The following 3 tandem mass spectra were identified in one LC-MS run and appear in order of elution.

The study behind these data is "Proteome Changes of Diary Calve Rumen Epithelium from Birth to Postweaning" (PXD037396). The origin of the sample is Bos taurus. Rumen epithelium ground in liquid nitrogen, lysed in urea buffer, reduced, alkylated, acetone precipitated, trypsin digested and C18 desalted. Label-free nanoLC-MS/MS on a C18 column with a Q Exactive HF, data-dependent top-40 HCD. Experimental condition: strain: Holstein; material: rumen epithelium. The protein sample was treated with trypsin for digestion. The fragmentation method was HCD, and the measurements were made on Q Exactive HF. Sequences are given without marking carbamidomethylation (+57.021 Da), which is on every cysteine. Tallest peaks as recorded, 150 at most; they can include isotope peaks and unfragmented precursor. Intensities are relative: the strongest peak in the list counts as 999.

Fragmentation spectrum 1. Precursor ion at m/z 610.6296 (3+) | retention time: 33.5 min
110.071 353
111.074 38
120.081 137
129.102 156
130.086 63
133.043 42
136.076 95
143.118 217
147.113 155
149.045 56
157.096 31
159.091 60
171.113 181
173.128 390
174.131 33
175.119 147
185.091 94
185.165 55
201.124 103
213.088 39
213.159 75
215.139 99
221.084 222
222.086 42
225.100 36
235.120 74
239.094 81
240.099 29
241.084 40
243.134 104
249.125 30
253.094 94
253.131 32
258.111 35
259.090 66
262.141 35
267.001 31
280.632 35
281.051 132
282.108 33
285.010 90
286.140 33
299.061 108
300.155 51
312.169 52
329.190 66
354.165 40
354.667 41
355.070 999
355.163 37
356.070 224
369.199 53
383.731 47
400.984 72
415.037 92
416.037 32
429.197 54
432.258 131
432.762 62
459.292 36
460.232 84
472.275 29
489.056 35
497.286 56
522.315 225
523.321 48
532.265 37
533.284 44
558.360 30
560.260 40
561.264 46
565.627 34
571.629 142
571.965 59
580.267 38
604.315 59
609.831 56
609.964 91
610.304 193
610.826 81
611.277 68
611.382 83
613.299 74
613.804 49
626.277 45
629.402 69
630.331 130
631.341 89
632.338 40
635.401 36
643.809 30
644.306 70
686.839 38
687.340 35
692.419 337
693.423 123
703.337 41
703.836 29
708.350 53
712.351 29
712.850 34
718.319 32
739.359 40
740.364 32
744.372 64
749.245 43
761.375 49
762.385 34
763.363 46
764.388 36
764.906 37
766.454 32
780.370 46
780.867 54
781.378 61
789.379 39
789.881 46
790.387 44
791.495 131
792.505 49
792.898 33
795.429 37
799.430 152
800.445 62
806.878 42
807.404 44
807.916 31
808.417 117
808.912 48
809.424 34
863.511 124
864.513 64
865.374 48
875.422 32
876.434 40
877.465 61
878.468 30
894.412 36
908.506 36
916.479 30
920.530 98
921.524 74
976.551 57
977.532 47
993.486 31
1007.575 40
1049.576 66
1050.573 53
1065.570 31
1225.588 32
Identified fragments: 110.071 = Imm-H, 111.074 = Imm-H iso1, 120.081 = Imm-F, 129.102 = y1-H2O, 130.086 = y1-NH3, 133.043 = Imm-C(cam), 147.113 = y1, 173.128 = a2, 174.131 = a2 iso1, 201.124 = b2, 383.731 = y8++, 432.258 = y9++, 432.762 = y9++ iso1, 459.292 = y5, 533.284 = y11++, 558.360 = y6, 613.299 = y12++, 613.804 = y12++ iso1, 629.402 = y7, 686.839 = y13++, 687.340 = y13++ iso1, 766.454 = y8, 806.878 = y15-NH3++, 863.511 = y9, 864.513 = y9 iso1, 1065.570 = y11, 1225.588 = y12
Candidate peptides:
1. SLQEFCSDPHAVAGALK	99%

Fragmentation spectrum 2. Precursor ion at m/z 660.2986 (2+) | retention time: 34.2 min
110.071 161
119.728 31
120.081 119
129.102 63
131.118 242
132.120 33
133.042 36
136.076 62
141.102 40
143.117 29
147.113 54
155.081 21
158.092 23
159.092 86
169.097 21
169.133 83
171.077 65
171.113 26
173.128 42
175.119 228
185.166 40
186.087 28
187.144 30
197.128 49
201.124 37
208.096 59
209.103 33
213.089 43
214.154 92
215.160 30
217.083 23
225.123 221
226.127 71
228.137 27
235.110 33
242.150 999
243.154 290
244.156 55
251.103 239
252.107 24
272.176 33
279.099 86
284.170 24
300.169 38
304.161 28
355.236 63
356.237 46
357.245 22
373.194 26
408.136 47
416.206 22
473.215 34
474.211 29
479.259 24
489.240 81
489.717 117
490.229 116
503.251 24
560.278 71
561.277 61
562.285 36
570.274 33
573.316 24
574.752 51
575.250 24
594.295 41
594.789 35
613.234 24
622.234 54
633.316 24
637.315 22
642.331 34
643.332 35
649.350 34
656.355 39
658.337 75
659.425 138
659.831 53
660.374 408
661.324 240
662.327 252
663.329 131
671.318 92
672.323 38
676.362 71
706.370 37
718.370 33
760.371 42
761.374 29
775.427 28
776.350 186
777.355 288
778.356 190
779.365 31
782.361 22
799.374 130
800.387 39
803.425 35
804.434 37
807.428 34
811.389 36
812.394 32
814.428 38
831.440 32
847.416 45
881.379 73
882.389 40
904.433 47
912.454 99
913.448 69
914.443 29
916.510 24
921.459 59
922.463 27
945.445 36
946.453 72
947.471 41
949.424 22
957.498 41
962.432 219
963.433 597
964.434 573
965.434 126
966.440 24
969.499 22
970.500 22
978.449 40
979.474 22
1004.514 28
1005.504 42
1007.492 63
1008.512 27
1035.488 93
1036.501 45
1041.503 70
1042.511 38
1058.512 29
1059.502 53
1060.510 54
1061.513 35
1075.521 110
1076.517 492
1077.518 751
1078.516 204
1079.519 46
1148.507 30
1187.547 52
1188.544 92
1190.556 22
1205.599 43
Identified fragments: 136.076 = Imm-Y, 158.092 = y1-NH3, 175.119 = y1, 251.103 = a2, 252.107 = a2 iso1, 279.099 = b2, 408.136 = b3, 570.274 = y4, 671.318 = y5, 672.323 = y5 iso1, 782.361 = y6-NH3, 799.374 = y6, 881.379 = b7, 882.389 = b7 iso1, 912.454 = y7, 1041.503 = y8, 1042.511 = y8 iso1, 1187.547 = y9-NH3
Candidate peptides:
1. DYELQTMTYR	90%

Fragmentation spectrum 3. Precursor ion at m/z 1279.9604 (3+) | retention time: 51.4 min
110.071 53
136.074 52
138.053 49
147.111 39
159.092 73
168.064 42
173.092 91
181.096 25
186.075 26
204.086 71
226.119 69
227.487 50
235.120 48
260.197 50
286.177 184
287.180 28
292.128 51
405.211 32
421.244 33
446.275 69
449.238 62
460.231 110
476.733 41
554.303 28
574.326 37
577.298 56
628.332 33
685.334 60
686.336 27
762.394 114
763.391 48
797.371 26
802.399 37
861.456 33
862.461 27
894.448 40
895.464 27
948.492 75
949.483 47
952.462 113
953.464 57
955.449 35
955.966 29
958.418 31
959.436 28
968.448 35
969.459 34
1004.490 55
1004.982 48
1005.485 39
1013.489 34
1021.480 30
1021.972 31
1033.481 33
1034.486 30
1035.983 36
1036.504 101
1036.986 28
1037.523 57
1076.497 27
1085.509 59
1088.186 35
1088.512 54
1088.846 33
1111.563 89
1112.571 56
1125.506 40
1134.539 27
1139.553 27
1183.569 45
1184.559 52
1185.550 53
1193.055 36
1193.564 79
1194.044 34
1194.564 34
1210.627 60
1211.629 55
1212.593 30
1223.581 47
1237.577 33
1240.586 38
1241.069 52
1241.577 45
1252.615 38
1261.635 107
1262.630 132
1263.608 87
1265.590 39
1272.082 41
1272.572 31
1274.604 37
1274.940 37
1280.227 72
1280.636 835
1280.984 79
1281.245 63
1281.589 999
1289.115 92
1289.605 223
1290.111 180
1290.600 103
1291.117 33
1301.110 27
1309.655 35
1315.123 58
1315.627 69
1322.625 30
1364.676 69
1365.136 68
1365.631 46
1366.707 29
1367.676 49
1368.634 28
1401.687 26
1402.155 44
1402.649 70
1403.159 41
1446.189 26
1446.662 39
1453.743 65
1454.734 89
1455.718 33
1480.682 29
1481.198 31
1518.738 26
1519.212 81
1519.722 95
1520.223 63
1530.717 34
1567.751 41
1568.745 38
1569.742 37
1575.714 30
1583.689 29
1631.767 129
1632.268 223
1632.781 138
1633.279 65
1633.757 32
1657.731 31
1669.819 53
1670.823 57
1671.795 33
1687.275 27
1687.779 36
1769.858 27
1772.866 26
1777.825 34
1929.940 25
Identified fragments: 110.071 = Imm-H, 136.074 = Imm-Y, 147.111 = y1, 159.092 = Imm-W, 173.092 = b2, 260.197 = y2, 286.177 = b3, 287.180 = b3 iso1, 405.211 = internal IYQ, 421.244 = a4, 446.275 = y3, 449.238 = b4, 460.231 = internal PQPH, 574.326 = y4, 577.298 = b5, 685.334 = internal PQPHPQ, 686.336 = internal PQPHPQ iso1, 762.394 = y6, 763.391 = y6 iso1, 802.399 = b7, 861.456 = y7, 862.461 = y7 iso1, 948.492 = y8, 955.449 = b17++, 955.966 = y17-H2O++, 1033.481 = y18++, 1036.504 = b9, 1076.497 = b19-NH3++, 1111.563 = y9, 1112.571 = y9 iso1, 1134.539 = y20-H2O++, 1183.569 = y21-NH3++, 1184.559 = b21-NH3++, 1210.627 = y10, 1211.629 = y10 iso1, 1240.586 = y22++, 1261.635 = b11, 1262.630 = b11 iso1, 1289.115 = y23++, 1366.707 = y12, 1401.687 = y25++, 1453.743 = y13, 1455.718 = b13, 1480.682 = b27-NH3++, 1518.738 = y27++, 1669.819 = y15, 1670.823 = y15 iso1, 1772.866 = b16
Candidate peptides:
1. TAIYQPQPHPQPPPYGHCVTDSGVVYSVGMQWLK	99%